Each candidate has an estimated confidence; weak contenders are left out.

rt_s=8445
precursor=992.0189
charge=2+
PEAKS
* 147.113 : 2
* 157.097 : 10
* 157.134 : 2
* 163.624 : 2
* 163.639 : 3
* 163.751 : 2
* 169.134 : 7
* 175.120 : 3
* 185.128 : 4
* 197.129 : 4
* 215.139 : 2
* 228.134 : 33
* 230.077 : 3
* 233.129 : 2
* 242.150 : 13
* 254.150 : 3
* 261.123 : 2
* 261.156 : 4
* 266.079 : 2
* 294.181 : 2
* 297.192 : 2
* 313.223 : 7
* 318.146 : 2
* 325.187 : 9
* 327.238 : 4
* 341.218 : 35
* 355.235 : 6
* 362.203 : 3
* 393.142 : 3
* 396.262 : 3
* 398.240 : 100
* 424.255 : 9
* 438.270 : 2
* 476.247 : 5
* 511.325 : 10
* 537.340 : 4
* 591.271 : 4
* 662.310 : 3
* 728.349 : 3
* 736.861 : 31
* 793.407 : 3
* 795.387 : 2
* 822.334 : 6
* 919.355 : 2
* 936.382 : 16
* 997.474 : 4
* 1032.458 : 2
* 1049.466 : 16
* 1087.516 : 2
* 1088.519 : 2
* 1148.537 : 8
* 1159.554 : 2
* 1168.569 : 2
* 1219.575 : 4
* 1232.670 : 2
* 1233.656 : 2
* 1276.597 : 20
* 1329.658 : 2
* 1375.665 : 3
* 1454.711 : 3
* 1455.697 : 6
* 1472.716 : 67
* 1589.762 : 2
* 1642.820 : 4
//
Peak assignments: {"147.11": "y1", "157.10": "b1", "157.13": "int. AL-CO", "169.13": "int. PV-CO", "185.13": "int. AL", "197.13": "int. PV", "228.13": "b2", "230.08": "int. DN", "242.15": "int. ALG", "254.15": "int. PVG", "261.16": "y3", "313.22": "a3", "325.19": "int. PVGA", "341.22": "b3", "355.24": "int. ALGL", "362.20": "y4", "398.24": "b4", "424.26": "int. PVGAV", "476.25": "y5", "511.33": "b5", "537.34": "int. PVGAVI", "591.27": "y6", "662.31": "y7", "728.35": "y15-NH3 2+", "736.86": "y15 2+", "793.41": "y16 2+", "822.33": "y8", "919.36": "y9-NH3", "936.38": "y9", "1049.47": "y10", "1148.54": "y11", "1219.58": "y12", "1276.60": "y13", "1375.67": "y14", "1454.71": "y15-H2O", "1455.70": "y15-NH3", "1472.72": "y15", "1642.82": "y17"}
Interpretation: (carb)-IALGLPVGAVINC(cam)ADNTGGK
Confidence: 0.90
Theoretical neutral mass: 1982.0255 Da
Share of listed intensity explained: 89%
Cleavages seen: 18 of 19
Protein match: Large ribosomal subunit protein uL14 (NEMVEDRAFT_v1g94285, A7RUW3)
Residues: 12-31
Species: Nematostella vectensis

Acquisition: The analysed material came from Nematostella vectensis. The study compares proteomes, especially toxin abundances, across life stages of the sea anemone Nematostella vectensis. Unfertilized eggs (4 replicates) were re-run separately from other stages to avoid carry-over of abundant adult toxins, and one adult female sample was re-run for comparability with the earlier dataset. Protease used: trypsin. Note that the data were acquired on Q Exactive with HCD fragmentation.